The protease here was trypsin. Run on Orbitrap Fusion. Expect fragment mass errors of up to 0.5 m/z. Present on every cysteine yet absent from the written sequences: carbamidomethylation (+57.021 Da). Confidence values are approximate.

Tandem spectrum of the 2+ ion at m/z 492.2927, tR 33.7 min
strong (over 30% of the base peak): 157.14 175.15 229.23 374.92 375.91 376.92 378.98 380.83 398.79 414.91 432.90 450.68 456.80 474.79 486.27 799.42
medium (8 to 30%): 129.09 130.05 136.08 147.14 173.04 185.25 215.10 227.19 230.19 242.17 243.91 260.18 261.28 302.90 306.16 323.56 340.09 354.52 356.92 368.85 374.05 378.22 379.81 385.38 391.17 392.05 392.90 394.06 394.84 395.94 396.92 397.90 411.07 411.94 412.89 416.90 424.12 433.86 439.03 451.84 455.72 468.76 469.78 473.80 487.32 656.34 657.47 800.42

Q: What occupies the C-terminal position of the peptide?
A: K, that is, lysine.

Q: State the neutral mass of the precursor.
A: Computed: 982.571 Da. Method: (m/z − 1.00728) × 2.

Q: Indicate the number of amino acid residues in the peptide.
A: Residues: 9.

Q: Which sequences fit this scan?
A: EVVAEVIPK
P(correct): 90%
Close rivals: AIEAIPELK, probability 5%
Different peptides fit this precursor.

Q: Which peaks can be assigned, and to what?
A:
  129.09 y1-H2O
  147.14 y1
  229.23 b2
  243.91 y2
  340.09 y3-NH3
  378.22 y7++
  656.34 y6

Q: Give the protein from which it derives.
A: Translocase of chloroplast 132, chloroplastic (TOC132, Q9SLF3), residues 200 to 208; the same sequence is also encoded elsewhere (other genes: 1).

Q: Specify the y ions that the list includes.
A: y1, y2, y6 and y7.